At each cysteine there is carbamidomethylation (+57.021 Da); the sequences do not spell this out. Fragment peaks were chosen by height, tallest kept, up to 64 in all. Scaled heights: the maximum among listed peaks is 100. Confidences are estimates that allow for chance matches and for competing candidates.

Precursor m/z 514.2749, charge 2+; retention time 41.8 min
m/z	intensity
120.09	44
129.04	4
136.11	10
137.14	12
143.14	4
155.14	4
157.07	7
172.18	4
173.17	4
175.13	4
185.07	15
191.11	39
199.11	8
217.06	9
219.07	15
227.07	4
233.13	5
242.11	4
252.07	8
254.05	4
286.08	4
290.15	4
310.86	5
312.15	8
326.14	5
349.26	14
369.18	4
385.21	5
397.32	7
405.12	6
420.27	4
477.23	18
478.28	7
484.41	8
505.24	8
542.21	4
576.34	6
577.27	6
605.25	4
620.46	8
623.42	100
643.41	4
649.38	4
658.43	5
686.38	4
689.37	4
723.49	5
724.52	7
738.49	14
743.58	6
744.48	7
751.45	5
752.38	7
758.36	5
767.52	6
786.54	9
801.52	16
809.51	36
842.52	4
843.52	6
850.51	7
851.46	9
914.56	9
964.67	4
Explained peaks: y5 623.42; immonium F 120.09; a2 191.11; y7 809.51; y1 185.07; b2 219.07; y6 738.49; y3 397.32; b4 405.12; b8 843.52; b3 290.15
Sequences that fit:
  AFADPEVLR(+10.01), near certain, 99%
Molecular formula: C40[13C]6H72N8[15N]4O14 | Calculated monoisotopic mass: 1026.5374 Da | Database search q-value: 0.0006 | Observed mass: 1026.535 Da | Order taken from the database: A1-F2, P5-E6, V7-L8

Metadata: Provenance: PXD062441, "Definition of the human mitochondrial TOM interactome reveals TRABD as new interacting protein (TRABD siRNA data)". Sample source (organism): Homo sapiens. SILAC-labelled HEK293 Flp-In T-REx cells, siRNA knockdown for 72 h, equal lysate amounts mixed, urea lysis, reduction/alkylation, tryptic in-solution digestion; Vanquish Neo UHPLC coupled to Orbitrap Ascend Tribrid. Sample conditions: strain: HEK293 Flp-In T-REx; material: whole cell lysate; medium: SILAC DMEM high glucose with 10% dialyzed FBS; time: 72 h after siRNA transfection; silac mix: TRABD siRNA versus non-targeting siRNA. The peptides result from digestion with trypsin. Run on Orbitrap Ascend, fragmented with HCD. Fragment m/z values are accurate only to about 0.5.